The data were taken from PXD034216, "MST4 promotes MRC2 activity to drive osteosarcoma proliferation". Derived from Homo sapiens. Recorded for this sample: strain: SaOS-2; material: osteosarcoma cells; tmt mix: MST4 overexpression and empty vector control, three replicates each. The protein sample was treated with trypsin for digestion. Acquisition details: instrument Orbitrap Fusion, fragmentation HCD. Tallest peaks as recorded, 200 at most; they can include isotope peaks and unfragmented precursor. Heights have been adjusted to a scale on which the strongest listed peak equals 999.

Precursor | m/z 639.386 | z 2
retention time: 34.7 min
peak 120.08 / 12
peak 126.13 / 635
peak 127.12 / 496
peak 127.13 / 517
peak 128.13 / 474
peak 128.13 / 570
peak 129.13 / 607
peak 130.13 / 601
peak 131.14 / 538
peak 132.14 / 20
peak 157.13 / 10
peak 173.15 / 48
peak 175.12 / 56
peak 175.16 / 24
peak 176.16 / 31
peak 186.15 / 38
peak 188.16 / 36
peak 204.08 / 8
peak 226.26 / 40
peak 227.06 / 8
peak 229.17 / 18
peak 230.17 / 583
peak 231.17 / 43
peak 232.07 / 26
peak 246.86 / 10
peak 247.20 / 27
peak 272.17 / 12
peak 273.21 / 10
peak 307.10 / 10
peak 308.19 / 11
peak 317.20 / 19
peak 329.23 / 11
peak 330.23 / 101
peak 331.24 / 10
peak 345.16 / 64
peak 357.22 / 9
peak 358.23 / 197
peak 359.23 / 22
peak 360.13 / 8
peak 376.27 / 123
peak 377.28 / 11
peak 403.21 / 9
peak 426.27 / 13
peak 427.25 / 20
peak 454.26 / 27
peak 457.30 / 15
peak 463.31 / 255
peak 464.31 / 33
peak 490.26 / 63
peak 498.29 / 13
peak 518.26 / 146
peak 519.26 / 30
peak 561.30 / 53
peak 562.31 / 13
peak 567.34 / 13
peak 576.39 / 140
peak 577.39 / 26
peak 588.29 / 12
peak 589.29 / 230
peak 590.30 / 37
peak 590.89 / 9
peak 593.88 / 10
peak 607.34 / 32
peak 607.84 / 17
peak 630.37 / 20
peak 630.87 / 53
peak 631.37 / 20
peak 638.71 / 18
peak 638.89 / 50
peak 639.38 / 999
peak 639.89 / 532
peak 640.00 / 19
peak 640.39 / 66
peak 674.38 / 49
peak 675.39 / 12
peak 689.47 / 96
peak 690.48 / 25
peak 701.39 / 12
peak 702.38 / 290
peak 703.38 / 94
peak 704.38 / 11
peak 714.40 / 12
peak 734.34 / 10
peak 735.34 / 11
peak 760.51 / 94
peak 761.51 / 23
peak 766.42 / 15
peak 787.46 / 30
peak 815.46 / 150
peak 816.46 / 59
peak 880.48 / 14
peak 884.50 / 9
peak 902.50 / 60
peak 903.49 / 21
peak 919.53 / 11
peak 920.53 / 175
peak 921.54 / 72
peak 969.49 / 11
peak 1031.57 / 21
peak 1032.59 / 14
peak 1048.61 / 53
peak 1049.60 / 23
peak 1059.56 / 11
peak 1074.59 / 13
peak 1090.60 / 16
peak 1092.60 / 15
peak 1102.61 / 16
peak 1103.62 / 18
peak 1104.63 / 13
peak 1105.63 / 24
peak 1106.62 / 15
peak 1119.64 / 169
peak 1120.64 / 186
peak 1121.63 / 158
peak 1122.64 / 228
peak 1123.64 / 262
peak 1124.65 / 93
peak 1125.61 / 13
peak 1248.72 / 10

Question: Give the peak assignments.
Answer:
  126.13 tag reporter
  127.12 tag reporter
  127.13 tag reporter
  128.13 tag reporter
  128.13 tag reporter
  129.13 tag reporter
  130.13 tag reporter
  131.14 tag reporter
  132.14 tag reporter M+1
  204.08 int C(+57.02)A-CO
  230.17 tag ion
  231.17 tag ion M+1
  232.07 int C(+57.02)A
  330.23 a_1
  331.24 a_1 M+1
  345.16 int C(+57.02)AL
  358.23 b_1
  359.23 b_1 M+1
  376.27 y_1
  377.28 y_1 M+1
  463.31 y_2
  464.31 y_2 M+1
  490.26 a_2
  518.26 b_2
  519.26 b_2 M+1
  561.30 a_3
  576.39 y_3
  577.39 y_3 M+1
  589.29 b_3
  590.30 b_3 M+1
  630.87 precursor-NH3++
  631.37 precursor-NH3++ M+1
  639.38 precursor++
  639.89 precursor++ M+1
  640.39 precursor++ M+2
  674.38 a_4
  675.39 a_4 M+1
  689.47 y_4
  690.48 y_4 M+1
  702.38 b_4
  703.38 b_4 M+1
  704.38 b_4 M+2
  760.51 y_5
  761.51 y_5 M+1
  787.46 a_5
  815.46 b_5
  816.46 b_5 M+1
  902.50 b_6
  920.53 y_6
  921.54 y_6 M+1

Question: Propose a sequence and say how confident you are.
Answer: (+229.16)-QC(+57.02)ALISK(+229.16)
Assignment confidence: 90%
Lower-ranked matches: (+229.16)-QC(+57.02)ALLSK(+229.16) (confidence 5%)
The I/L forms fit the peaks equally well.

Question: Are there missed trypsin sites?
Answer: Zero missed sites.

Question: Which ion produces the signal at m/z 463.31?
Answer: m/z 463.31 corresponds to y_2, i.e. the last 2 residues (SK), charge 1+.

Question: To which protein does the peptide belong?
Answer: Ribonucleoside-diphosphate reductase large subunit (RRM1, P23921), residues 237 to 243; number of other genes with the same peptide: 1.

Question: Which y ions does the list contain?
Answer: y1, y2, y3, y4, y5 and y6.